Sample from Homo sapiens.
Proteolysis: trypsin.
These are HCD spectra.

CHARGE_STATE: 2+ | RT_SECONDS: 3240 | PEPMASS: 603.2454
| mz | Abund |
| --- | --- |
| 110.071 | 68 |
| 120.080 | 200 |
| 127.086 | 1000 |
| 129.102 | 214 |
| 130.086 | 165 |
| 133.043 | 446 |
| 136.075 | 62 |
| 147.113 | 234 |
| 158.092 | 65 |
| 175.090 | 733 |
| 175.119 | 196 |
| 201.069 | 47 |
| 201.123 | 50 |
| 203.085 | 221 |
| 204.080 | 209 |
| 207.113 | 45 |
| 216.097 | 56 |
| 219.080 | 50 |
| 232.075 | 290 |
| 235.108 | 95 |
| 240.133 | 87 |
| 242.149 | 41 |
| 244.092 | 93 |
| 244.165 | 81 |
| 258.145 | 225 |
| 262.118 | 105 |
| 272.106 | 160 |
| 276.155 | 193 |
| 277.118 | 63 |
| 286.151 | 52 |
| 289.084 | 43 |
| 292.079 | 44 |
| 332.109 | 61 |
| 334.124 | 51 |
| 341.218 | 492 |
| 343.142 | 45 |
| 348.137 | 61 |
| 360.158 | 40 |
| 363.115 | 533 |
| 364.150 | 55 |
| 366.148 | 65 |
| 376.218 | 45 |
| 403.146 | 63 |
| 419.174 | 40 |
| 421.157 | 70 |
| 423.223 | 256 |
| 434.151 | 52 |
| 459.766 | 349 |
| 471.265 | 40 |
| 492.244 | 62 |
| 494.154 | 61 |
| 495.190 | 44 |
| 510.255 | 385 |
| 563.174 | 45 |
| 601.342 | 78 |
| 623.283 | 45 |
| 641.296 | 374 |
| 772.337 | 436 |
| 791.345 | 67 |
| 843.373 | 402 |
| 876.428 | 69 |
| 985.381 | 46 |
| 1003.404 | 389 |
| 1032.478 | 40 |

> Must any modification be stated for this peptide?
Yes, modified as follows: carbamidomethylation on C3.

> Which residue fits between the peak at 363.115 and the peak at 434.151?
Taking the difference yields 71.036, in agreement with alanine (A), residue mass 71.037.

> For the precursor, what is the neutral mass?
Take the m/z, subtract 1.00728, multiply what remains by 2, and you get 1204.476 Da.

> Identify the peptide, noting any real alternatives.
AMC[Carbamidomethyl]AMMSFEK
ID confidence: 99%

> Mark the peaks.
120.080 imm(F), 129.102 y1-H2O, 130.086 y1-NH3, 133.043 imm(C(cam)), 147.113 y1, 175.090 a2, 201.069 internal MS-H2O, 203.085 b2, 204.080 internal C[Carbamidomethyl]A-CO, 207.113 internal SF-CO, 219.080 internal MS, 232.075 internal C[Carbamidomethyl]A, 235.108 internal SF, 258.145 y2-H2O, 276.155 y2, 277.118 internal FE, 292.079 internal MC[Carbamidomethyl], 334.124 internal AMM, 348.137 internal MSF-H2O, 363.115 b3, 364.150 internal SFE, 366.148 internal MSF, 421.157 internal AMMS, 423.223 y3, 434.151 b4, 492.244 y4-H2O, 494.154 internal MC[Carbamidomethyl]AM, 495.190 internal MSFE, 510.255 y4, 623.283 y5-H2O, 641.296 y5, 772.337 y6, 843.373 y7, 1003.404 y8

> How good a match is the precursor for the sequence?
The error is +1.1 ppm, given a calculated m/z of 603.2447.

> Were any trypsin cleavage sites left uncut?
None.

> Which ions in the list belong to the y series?
y1, y2, y3, y4, y5, y6, y7 and y8.